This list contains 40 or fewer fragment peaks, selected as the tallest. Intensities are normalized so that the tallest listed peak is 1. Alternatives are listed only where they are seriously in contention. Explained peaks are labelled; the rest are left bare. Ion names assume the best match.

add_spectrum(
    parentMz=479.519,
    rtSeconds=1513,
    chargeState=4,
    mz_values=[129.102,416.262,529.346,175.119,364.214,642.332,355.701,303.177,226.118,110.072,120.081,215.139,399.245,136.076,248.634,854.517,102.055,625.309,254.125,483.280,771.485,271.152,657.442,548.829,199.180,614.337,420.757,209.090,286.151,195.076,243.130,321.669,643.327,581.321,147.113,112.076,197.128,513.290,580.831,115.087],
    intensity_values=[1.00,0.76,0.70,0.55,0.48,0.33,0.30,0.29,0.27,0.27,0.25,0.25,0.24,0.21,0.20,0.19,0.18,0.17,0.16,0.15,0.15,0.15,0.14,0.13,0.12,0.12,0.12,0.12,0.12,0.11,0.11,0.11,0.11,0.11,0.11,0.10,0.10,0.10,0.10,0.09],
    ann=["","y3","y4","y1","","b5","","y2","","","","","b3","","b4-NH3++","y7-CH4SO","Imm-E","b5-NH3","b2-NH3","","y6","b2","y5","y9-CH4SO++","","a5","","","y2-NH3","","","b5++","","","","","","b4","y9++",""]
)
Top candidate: NRKNEILEM[Oxidation]NKLIQR (99%)
Monoisotopic mass: 1914.0469 Da
Bond coverage: 11 of 14
Protein match: Keratin, type II cuticular Hb2 (KRT82, Q9NSB4)
Position in protein: 331-345
Organism: Homo sapiens
Observed mass: 1914.047 Da
Residues the ladder does not order: N1-R2, L7-M9

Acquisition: Source organism: Homo sapiens. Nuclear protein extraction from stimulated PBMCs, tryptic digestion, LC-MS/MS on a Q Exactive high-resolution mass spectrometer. Recorded for this sample: material: peripheral blood mononuclear cells; treatment: inflammatory stimulation; extract: nuclear proteins; method: Q Exactive LC-MS/MS. The protein sample was treated with trypsin for digestion. Tandem mass spectra were obtained by HCD.